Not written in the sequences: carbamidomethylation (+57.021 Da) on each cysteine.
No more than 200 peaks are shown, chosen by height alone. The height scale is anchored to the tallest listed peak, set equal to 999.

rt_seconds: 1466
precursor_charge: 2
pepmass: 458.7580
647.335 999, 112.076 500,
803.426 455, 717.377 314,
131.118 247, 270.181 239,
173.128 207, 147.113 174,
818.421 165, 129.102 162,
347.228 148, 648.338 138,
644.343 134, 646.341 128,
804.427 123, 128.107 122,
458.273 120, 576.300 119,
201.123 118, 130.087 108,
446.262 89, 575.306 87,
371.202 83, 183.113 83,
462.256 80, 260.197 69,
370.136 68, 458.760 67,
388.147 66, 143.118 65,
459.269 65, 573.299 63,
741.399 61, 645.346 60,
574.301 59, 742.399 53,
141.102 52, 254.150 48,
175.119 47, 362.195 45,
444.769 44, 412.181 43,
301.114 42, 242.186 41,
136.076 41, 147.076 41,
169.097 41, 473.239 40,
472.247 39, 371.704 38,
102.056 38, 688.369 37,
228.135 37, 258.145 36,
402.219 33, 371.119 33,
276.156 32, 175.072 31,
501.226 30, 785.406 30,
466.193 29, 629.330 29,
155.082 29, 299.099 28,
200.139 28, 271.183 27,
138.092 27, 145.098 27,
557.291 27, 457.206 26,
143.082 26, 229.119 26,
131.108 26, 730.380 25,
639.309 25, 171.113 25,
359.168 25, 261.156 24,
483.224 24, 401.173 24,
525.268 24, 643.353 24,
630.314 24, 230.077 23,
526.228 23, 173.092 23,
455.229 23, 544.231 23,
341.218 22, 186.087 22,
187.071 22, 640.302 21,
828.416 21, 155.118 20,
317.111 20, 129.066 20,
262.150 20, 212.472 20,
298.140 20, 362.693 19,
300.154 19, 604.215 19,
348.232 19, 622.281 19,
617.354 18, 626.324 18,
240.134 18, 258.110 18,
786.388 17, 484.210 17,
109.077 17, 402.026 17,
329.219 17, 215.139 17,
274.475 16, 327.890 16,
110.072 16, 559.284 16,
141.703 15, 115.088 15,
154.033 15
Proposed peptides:
- LK[Formyl]ANDSLK (confidence 90%)
Monoisotopic mass: 915.5025 Da | Precursor error: -1.2 ppm | Intensity explained: 41% | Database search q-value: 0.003 | Precursor neutral mass: 915.501 Da
Fragment ions: 129.102 y_1-H2O | 130.087 y_1-NH3 | 147.113 y_1 | 228.135 b_4^2 | 242.186 a_2 | 260.197 y_2 | 270.181 b_2 | 271.183 b_2 M+1 | 299.099 int NDS-H2O | 301.114 int AND | 317.111 int NDS | 329.219 y_3-H2O | 341.218 b_3 | 347.228 y_3 | 348.232 y_3 M+1 | 388.147 int ANDS | 402.219 y_7^2 | 457.206 int K[Formyl]AND | 458.760 p^2 | 462.256 y_4 | 576.300 y_5 | 629.330 y_6-H2O | 630.314 y_6-NH3 | 639.309 b_6-H2O | 647.335 y_6 | 648.338 y_6 M+1 | 803.426 y_7 | 804.427 y_7 M+1

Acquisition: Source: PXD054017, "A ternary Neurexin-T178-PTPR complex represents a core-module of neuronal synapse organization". Organisms in this study: Mus musculus and Rattus norvegicus. The sample: genotype: T178B knockdown (shRNA); treatment: affinity purification with anti-PTPRS; method: Q Exactive HF-X, HCD top25. Protease: trypsin.